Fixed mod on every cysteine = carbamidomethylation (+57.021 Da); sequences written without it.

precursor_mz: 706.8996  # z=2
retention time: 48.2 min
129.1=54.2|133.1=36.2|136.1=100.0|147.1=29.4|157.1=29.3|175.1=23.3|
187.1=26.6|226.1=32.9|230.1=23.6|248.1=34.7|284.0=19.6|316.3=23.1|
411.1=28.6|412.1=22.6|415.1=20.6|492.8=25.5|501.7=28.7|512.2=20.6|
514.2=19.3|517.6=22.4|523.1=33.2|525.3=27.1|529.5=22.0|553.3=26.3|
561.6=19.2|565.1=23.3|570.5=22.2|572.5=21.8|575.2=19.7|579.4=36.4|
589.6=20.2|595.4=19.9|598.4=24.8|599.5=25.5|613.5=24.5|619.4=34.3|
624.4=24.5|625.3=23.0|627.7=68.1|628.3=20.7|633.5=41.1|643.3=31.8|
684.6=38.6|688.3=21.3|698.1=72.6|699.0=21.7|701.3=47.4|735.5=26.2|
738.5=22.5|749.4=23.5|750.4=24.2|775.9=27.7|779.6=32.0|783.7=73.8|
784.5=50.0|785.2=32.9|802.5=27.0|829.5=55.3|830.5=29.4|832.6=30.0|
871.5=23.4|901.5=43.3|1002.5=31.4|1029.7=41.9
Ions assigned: 136.1 (Y immonium), 698.1 (prec-H2O²⁺), 129.1 (a1), 901.5 (b8), 248.1 (y2), 523.1 (y9²⁺), 1002.5 (b9), 147.1 (y1), 411.1 (y3), 525.3 (a5), 553.3 (b5), 624.4 (b6), 230.1 (y2-H2O), 738.5 (b7), 572.5 (y10²⁺), 512.2 (y4)
Candidate peptides:
1. RLVAIANYTYTK	high
Calculated mass: 1411.7823 Da
Error: +1.6 ppm
Matched intensity: 29%
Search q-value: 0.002
Measured neutral mass: 1411.785 Da

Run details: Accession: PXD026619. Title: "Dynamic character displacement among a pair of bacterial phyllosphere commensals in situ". The study's record names Rhizobium sp. Leaf68 and Sphingomonas sp. Leaf257. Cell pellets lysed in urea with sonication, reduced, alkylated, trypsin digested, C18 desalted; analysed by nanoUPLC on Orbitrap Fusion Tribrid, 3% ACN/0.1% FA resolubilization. Digestion of the proteins employed trypsin. The instrument in this experiment was Orbitrap Fusion; ions were fragmented by HCD. Fragment tolerance: 0.5 m/z.